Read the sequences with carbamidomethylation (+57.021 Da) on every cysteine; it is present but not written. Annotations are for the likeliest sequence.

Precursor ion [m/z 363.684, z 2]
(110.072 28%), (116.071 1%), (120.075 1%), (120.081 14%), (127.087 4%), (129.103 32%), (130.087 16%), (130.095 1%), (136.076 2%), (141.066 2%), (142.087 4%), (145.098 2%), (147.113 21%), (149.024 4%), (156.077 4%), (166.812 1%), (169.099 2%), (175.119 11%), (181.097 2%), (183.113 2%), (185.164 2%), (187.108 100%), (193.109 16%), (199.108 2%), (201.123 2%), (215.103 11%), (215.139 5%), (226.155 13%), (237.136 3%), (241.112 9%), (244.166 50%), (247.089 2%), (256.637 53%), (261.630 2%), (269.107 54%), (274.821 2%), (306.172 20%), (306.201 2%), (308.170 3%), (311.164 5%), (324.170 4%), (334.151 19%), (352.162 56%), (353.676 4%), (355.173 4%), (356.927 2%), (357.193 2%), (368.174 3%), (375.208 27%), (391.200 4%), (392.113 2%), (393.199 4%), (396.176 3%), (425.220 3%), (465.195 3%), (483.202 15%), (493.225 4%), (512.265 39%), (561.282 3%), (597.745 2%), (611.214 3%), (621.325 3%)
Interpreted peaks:
| m/z | ion |
|---|---|
| 147.113 | y1 |
| 244.166 | y2 |
| 375.208 | y3 |
| 512.265 | y4 |
| 256.637 | y4 2+ |
| 306.172 | y5 2+ |
| 215.103 | b2 |
| 352.162 | b3 |
| 483.202 | b4 |
| 129.103 | y1-H2O |
| 130.087 | y1-NH3 |
| 226.155 | y2-H2O |
| 357.193 | y3-H2O |
| 334.151 | b3-H2O |
| 465.195 | b4-H2O |
| 187.108 | a2 |
| 324.170 | a3 |
| 355.173 | p-NH3 2+ |
| 237.136 | internal VH |
| 241.112 | internal HM-CO |
| 269.107 | internal HM |
| 368.174 | internal VHM |
| 110.072 | imm. H |
Sequences that fit:
#1 DVHMPK | secure
Modifications: none; Elemental formula: C31H51N9O9S; Bond coverage: 5 of 5; Precursor neutral mass: 725.353 Da; Order not shown by the fragments: none

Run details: Source organism: Homo sapiens. The protease used was trypsin. Note that fragmentation was by HCD.